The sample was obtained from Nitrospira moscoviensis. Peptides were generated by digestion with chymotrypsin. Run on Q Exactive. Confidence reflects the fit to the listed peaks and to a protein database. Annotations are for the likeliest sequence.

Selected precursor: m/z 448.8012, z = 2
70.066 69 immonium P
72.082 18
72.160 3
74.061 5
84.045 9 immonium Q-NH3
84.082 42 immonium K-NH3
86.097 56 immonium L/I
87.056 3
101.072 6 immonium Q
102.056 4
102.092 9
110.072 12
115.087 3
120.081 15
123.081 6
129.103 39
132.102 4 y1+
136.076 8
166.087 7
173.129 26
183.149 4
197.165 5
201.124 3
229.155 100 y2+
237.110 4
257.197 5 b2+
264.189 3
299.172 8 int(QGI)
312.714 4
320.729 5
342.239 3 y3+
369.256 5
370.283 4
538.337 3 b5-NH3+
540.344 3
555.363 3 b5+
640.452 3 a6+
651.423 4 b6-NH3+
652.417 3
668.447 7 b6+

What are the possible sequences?
KKQGILPL
Conf.: firm, 99%